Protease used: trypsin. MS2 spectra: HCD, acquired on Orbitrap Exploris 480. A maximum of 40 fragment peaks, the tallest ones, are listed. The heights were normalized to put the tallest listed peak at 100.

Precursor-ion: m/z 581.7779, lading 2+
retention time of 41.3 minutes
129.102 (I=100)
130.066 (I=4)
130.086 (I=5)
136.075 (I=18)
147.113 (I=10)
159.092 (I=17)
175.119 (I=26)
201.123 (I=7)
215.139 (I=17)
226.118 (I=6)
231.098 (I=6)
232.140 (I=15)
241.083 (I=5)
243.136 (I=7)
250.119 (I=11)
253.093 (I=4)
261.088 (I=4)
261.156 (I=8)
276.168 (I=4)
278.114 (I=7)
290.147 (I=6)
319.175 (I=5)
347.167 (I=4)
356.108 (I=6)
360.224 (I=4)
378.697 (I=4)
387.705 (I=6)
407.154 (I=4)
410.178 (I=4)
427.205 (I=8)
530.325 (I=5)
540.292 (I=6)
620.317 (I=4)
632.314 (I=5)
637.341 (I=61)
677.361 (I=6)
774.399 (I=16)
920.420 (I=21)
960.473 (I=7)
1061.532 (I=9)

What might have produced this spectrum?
{"LESSNWVDGR": 0.99}

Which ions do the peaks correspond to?
159.092 → Imm-W
175.119 → y1
215.139 → a2
232.140 → y2
243.136 → b2
347.167 → y3
632.314 → y5
920.420 → y8
Likely interfering peptide: FKNYETWHPLHDR/3 at m/z 581.62, with b2 276.168, y2 290.147, y3 427.205, y5 637.341, y6 774.399, y7 960.473, y8 1061.532